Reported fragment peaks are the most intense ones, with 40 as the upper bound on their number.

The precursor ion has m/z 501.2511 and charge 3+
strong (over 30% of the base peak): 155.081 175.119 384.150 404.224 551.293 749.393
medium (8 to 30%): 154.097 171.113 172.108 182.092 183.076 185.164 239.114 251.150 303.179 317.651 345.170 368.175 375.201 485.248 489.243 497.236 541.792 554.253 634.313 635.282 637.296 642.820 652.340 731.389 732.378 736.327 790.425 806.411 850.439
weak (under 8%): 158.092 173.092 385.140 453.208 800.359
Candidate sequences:
  QASDLHTPTFTQR (confidence 99%)
Modifications: none | Elemental formula: C64H100N20O22 | Precursor mass error: -0.4 ppm | Explained intensity: 73% | Bonds covered: 7 of 12 | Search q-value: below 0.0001 | Measured neutral mass: 1500.731 Da
Assigned peaks:
m/z 158.092: y1-NH3
m/z 172.108: a2
m/z 175.119: y1
m/z 182.092: b2-H2O
m/z 183.076: b2-NH3
m/z 239.114: int(HT)
m/z 251.150: int(LH)
m/z 303.179: y2
m/z 317.651: b6-H2O++
m/z 368.175: b7-H2O++
m/z 375.201: y6++
m/z 384.150: b4-H2O
m/z 404.224: y3
m/z 453.208: int(SDLH)
m/z 485.248: y8-H2O++
m/z 497.236: b5-H2O
m/z 541.792: y9-H2O++
m/z 551.293: y4
m/z 635.282: b6-NH3
m/z 642.820: y11-H2O++
m/z 652.340: y5
m/z 731.389: y6-H2O
m/z 736.327: b7-NH3
m/z 749.393: y6
m/z 850.439: y7

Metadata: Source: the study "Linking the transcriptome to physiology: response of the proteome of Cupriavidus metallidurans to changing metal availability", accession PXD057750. Source organism: Cupriavidus metallidurans CH34. The sample: medium: Tris-buffered mineral salt medium with sodium gluconate. Protein digestion was performed with trypsin. MS/MS on Orbitrap Exploris 480, fragmentation by HCD.